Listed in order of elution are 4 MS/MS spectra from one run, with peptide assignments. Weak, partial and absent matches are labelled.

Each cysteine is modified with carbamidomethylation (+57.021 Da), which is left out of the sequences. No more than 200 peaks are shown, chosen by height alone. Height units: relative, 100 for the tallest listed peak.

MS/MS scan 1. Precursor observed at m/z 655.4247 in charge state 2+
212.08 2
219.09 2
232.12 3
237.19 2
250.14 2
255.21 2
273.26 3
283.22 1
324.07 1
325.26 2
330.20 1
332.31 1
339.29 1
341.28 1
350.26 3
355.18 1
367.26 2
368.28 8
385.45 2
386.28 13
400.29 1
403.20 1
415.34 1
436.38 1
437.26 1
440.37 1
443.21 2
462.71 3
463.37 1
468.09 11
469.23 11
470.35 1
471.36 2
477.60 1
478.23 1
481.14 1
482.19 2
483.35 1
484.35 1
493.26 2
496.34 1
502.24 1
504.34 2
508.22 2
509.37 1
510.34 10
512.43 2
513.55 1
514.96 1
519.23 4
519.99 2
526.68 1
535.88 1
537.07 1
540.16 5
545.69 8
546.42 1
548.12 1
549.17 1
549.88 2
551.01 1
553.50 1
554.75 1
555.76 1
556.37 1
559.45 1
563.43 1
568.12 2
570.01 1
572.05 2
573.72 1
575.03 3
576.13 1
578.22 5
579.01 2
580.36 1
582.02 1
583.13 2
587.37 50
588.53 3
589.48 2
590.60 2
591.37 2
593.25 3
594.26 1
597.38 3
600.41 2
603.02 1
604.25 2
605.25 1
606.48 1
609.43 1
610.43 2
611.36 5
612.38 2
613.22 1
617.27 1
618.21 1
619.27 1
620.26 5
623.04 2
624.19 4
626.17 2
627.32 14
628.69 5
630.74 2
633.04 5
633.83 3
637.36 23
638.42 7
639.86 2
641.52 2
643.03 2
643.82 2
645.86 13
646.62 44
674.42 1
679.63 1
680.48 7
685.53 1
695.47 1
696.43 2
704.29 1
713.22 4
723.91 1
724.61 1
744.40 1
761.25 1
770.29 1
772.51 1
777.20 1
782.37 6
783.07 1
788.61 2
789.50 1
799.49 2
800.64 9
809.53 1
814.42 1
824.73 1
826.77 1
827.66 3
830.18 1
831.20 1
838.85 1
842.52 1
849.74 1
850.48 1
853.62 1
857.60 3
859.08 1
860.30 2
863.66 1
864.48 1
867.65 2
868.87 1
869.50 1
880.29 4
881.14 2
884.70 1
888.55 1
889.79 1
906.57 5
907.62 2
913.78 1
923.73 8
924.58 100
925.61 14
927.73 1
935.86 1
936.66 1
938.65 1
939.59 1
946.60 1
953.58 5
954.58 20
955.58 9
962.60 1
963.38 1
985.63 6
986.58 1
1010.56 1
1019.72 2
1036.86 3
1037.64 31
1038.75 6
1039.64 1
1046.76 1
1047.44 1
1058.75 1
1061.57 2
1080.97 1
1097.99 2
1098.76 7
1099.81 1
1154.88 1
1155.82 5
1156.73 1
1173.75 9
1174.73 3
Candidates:
- K(+8)K(+8)LPFGIGQIGK(+8) - very strong, 99%
Fragment annotation: [(924.58, "y9"), (587.37, "y11++"), (646.62, "prec-H2O++"), (1037.64, "y10"), (925.61, "y9 13C"), (386.28, "b3"), (510.34, "y5"), (1173.75, "y11"), (800.64, "b7"), (368.28, "b3-H2O"), (680.48, "y7"), (1098.76, "b10"), (1038.75, "y10 13C"), (985.63, "b9"), (906.57, "y9-H2O"), (1174.73, "y11 13C"), (273.26, "b2"), (827.66, "y8"), (857.60, "b8"), (255.21, "b2-H2O"), (1099.81, "b10 13C"), (986.58, "b9 13C")]

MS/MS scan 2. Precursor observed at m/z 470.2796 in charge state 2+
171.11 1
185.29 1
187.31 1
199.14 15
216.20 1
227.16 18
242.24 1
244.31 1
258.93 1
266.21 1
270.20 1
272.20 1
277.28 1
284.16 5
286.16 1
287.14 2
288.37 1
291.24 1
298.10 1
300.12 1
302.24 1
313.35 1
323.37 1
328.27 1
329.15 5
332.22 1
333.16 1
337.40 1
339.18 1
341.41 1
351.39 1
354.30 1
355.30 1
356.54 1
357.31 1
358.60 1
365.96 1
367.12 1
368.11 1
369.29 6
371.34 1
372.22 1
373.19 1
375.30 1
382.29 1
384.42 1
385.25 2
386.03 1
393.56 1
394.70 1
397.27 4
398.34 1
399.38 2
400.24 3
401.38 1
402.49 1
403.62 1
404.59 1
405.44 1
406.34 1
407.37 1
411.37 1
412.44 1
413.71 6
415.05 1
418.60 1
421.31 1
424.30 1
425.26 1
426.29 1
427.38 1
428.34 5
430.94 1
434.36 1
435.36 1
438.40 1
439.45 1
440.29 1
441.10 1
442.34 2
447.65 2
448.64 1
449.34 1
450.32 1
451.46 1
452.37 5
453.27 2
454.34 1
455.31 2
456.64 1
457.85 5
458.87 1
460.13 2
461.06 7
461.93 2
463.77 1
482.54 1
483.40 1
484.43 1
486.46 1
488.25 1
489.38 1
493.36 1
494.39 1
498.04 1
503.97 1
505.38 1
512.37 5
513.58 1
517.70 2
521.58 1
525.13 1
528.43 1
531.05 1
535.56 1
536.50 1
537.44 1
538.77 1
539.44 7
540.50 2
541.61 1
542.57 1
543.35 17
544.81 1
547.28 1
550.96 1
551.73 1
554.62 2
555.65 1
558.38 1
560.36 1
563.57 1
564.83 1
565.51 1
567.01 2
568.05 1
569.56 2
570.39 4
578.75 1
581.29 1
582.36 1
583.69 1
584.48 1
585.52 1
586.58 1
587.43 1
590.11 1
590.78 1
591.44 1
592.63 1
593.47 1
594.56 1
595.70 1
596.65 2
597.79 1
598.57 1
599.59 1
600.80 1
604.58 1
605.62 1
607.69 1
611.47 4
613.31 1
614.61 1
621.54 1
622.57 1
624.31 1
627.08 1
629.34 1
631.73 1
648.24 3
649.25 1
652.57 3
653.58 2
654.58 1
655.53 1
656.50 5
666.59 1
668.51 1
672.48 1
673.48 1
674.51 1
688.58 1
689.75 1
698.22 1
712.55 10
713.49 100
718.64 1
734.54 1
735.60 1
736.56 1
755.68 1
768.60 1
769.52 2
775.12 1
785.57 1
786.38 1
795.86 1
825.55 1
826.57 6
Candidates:
- ILGLDVGSR(+10) - very strong, 99%
Fragment annotation: [(713.49, "y7"), (227.16, "b2"), (543.35, "y5"), (199.14, "a2"), (826.57, "y8"), (656.50, "y6"), (329.15, "y3"), (284.16, "b3"), (428.34, "y4"), (512.37, "b5"), (611.47, "b6"), (397.27, "b4"), (398.34, "b4 13C")]

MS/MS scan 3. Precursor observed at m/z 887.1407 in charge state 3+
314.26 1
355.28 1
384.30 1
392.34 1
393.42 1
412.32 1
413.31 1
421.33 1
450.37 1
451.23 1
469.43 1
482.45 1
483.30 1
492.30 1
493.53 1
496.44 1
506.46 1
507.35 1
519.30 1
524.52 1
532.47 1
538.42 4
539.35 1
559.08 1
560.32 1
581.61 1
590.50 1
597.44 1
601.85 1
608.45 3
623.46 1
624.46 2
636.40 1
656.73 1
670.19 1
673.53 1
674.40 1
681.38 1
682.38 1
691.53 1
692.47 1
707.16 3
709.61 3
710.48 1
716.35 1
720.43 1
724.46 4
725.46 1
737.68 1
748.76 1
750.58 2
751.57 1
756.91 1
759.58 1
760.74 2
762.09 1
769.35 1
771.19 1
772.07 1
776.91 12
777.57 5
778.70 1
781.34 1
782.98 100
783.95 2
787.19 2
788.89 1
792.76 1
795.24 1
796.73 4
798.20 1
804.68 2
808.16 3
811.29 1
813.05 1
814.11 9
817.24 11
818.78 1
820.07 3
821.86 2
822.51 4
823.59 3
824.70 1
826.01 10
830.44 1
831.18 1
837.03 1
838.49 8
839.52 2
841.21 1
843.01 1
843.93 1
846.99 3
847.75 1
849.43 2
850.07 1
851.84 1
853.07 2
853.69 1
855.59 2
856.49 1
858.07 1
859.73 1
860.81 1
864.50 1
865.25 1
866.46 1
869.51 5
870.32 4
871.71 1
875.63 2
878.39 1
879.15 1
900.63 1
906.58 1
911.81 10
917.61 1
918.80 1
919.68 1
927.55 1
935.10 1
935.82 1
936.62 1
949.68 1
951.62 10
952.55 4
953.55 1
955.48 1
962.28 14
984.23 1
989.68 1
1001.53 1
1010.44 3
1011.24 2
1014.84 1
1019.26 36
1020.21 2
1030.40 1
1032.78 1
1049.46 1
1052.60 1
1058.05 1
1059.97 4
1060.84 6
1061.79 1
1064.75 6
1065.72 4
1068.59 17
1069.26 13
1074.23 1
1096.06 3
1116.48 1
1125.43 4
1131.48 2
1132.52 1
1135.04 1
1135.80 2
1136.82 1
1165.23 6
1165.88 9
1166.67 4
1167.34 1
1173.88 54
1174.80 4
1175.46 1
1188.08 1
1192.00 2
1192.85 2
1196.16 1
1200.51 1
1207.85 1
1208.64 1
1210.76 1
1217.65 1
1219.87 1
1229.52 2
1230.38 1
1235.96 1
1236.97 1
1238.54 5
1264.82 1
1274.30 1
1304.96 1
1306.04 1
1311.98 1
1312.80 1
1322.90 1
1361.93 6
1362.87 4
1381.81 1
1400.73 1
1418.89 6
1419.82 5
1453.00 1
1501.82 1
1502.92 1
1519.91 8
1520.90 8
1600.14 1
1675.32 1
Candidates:
- LAEPIVNTETGEIVVEEGTVLDR(+10)R(+10) - strong, 85%
Fragment annotation: [(782.98, "y21+++"), (1173.88, "y21++"), (1019.26, "y18++"), (1068.59, "b10 or y19++"), (962.28, "y17++"), (776.91, "y21-H2O+++"), (911.81, "y16++"), (826.01, "y22+++"), (838.49, "b8"), (796.73, "y14++"), (846.99, "y15++"), (839.52, "b8 13C")]

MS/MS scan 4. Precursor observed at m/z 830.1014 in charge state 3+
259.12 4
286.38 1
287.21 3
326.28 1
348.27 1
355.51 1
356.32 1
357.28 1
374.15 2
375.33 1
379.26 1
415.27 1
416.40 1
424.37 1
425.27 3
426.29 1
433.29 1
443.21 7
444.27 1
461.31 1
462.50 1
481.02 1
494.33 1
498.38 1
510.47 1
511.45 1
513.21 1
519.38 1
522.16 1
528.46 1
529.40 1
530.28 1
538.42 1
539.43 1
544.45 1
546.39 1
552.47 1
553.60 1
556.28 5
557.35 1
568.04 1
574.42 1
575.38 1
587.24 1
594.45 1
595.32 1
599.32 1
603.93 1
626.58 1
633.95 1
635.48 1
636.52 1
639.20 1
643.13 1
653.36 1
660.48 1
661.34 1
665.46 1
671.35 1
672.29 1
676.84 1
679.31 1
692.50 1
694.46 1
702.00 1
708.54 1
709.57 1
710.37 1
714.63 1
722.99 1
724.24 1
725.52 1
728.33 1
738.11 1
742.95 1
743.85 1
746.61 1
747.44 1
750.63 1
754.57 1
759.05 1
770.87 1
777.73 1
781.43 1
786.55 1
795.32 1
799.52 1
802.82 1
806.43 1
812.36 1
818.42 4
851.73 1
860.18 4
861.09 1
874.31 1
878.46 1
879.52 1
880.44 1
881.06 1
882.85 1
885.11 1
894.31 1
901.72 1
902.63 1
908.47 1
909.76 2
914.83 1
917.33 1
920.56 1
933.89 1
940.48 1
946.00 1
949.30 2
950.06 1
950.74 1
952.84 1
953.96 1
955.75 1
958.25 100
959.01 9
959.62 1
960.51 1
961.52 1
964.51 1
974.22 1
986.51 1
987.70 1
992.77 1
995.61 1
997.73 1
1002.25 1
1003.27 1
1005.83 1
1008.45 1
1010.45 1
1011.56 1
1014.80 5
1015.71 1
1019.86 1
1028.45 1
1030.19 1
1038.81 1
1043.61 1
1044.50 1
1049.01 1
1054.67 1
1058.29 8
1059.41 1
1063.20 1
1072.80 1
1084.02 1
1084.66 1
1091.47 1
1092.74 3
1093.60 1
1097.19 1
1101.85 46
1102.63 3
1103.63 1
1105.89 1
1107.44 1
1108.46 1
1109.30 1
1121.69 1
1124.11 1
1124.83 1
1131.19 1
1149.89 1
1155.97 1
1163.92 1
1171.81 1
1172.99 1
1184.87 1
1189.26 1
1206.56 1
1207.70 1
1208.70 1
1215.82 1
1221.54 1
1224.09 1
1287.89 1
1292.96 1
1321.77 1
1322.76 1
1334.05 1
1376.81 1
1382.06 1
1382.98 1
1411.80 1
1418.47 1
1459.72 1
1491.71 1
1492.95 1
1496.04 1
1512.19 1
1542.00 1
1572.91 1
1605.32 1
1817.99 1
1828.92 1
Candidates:
- (+26)-FLSSLPVGGIGLDFVHDNGYNLK - weak, 40%
- (+26)-FLSSLPVGGLGLDFVHDNGYNLK - weak, 40%
Mass alone cannot separate the I and L versions.
Fragment annotation (best match): [(958.25, "y18++"), (1101.85, "y21++"), (443.21, "b4-H2O"), (556.28, "b5-H2O"), (1014.80, "y19++"), (860.18, "y16++"), (259.12, "a2"), (1092.74, "y21-H2O++"), (287.21, "b2"), (557.35, "b5-H2O 13C"), (444.27, "b4-H2O 13C")]

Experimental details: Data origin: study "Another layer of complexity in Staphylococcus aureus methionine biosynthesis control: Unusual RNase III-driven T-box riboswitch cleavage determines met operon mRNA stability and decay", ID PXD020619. Origin (species): Staphylococcus aureus subsp. aureus str. Newman. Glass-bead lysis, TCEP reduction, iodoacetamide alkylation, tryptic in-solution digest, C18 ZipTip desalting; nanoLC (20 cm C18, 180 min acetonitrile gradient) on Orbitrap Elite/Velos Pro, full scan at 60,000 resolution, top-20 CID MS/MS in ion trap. The protease used was trypsin. For these spectra the fragmentation method was CID. Fragments were measured at unit resolution, so match them within 0.5 m/z.